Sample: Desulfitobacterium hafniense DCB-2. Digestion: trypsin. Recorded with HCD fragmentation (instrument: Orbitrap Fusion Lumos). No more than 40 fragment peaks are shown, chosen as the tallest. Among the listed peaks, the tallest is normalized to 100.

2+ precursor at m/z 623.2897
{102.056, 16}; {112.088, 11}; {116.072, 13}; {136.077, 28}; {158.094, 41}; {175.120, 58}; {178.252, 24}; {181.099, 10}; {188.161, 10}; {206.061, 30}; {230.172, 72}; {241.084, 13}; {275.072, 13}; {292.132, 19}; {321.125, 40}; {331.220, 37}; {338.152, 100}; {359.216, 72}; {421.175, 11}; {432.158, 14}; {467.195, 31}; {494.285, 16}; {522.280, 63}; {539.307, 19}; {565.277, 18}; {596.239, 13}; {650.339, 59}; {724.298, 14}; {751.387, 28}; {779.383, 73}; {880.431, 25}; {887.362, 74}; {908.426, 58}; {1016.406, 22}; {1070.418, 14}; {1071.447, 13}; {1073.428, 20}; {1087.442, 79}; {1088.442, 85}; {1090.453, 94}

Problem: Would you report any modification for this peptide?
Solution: Yes. To be listed: a TMT 6/10/11-plex tag on the N-terminus and dioxidation on M6.

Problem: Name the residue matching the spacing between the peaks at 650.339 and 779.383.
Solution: The gap amounts to 129.044; the matching residue is glutamate (E) at residue mass 129.043.

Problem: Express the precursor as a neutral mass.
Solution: Mass (neutral) 1244.565 Da, computed as (m/z − 1.00728) × 2.

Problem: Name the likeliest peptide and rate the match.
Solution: (+229.16)-EYQEEM(+31.99)R
Confidence: 0.90

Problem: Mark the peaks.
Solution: [(175.120, "y1"), (338.152, "y2"), (467.195, "y3"), (596.239, "y4"), (724.298, "y5"), (887.362, "y6"), (359.216, "b1"), (522.280, "b2"), (650.339, "b3"), (779.383, "b4"), (908.426, "b5"), (158.094, "y1-NH3"), (321.125, "y2-NH3"), (331.220, "a1"), (494.285, "a2"), (751.387, "a4"), (880.431, "a5"), (292.132, "int(YQ)"), (421.175, "int(YQE)"), (102.056, "imm E"), (112.088, "imm R-NH3"), (136.077, "imm Y"), (230.172, "whole tag")]

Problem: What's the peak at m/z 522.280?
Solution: m/z 522.280 represents b2, namely the first 2 residues (EY), charge 1+.